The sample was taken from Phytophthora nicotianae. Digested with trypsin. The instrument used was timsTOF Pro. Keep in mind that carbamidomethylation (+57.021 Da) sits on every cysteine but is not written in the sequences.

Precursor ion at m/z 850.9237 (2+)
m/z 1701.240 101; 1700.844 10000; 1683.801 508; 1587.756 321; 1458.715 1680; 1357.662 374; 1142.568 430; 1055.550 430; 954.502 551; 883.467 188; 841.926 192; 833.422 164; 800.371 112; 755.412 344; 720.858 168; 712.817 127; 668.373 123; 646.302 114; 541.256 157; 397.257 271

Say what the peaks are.
397.257 → y3
541.256 → b6-18
646.302 → b7
668.373 → y6
712.817 → b15-17(2+)
720.858 → y15-18(2+)
755.412 → y7
800.371 → b9-18
841.926 → prec-18(2+)
883.467 → y8
954.502 → y9
1055.550 → y10
1142.568 → y11
1357.662 → y14
1458.715 → y15
1587.756 → y16
1700.844 → prec

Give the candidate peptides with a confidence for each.
IETGSASTAQSGDVHIK [0.99]

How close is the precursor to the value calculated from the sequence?
Calculated m/z 850.9261 implies an error of -2.8 ppm.